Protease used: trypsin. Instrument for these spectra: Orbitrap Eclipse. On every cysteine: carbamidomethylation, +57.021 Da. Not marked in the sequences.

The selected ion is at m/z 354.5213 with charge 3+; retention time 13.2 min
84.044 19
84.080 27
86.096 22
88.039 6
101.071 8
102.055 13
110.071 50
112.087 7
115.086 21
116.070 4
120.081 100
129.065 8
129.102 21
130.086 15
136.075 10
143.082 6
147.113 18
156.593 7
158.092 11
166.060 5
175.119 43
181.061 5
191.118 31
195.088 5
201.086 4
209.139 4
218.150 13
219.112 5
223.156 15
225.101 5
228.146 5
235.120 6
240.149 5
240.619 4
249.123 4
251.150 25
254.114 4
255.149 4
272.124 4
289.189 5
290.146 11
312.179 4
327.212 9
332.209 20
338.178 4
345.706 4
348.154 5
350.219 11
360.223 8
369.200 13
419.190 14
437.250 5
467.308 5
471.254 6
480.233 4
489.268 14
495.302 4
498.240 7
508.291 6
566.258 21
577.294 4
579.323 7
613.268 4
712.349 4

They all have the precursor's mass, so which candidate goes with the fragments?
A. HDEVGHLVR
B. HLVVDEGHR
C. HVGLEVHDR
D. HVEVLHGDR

Answer: B
In terms of matched b and y ions, the counts are 1 for A, 8 for B, 2 for C and 2 for D.

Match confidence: confident
Peak identities: 175.119 y1; 312.179 y2; 156.593 y2^2; 369.200 y3; 498.240 y4; 613.268 y5; 251.150 b2; 350.219 b3; 158.092 y1-17; 480.233 y4-18; 240.619 y4-18^2; 332.209 b3-18; 338.178 b6-18^2; 223.156 a2; 84.044 Imm-E-18; 86.096 Imm-L/I; 88.039 Imm-D; 102.055 Imm-E; 110.071 Imm-H; 112.087 Imm-R-17
Likely interfering peptide: AFEAAAK [z=2] - 147.113 y1; 218.150 y2; 219.112 b2; 289.189 y3; 348.154 b3; 360.223 y4; 419.190 b4; 489.268 y5